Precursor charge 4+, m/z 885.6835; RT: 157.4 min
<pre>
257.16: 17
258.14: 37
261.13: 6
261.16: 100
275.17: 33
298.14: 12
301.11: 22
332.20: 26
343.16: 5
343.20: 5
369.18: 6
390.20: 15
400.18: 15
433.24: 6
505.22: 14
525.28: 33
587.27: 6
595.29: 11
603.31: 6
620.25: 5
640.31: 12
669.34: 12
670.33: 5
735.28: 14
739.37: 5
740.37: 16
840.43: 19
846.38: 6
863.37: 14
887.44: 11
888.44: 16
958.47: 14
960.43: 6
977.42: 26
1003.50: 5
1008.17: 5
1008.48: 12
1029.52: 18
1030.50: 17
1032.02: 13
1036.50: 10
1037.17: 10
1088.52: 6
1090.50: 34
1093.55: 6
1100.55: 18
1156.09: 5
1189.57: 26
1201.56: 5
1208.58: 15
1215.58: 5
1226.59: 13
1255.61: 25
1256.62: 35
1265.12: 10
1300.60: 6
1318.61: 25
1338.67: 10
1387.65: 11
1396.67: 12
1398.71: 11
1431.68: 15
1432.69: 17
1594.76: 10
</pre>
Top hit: LFATSGTADFLSEHGIAVQYLEVLNKDDDDQK
Assignment confidence: near certain
Mods: none | Calculated mass: 3538.7104 Da | Intensity explained: 62% | Protein: Multifunctional protein URA2 (URA2, P07259) | Residues: 1390-1421 | Protein's organism: Saccharomyces cerevisiae
Fragment annotation: 275.17 -> y2; 390.20 -> y3; 505.22 -> y4; 620.25 -> y5; 735.28 -> y6; 863.37 -> y7; 977.42 -> y8; 1090.50 -> y9; 1189.57 -> y10; 595.29 -> y10(2+); 1318.61 -> y11; 1431.68 -> y12; 1594.76 -> y13; 1003.50 -> y17(2+); 669.34 -> y17(3+); 1032.02 -> y18(2+); 1100.55 -> y19(2+); 1208.58 -> y21(2+); 1265.12 -> y22(2+); 1338.67 -> y23(2+); 1036.50 -> y28(3+); 261.16 -> b2; 332.20 -> b3; 433.24 -> b4; 257.16 -> y2-H2O; 258.14 -> y2-NH3; 1300.60 -> y11-H2O; 1256.62 -> y22-NH3(2+); 1387.65 -> y24-NH3(2+); 846.38 -> b9-H2O; 1432.69 -> y12+i

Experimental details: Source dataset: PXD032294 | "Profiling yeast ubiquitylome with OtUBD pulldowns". The sample under study is from Saccharomyces cerevisiae. The sample: material: whole cell lysate, affinity pulldown eluate; medium: YPD; time: mid-exponential phase. Proteins were proteolysed with trypsin. Spectra were acquired on Q Exactive.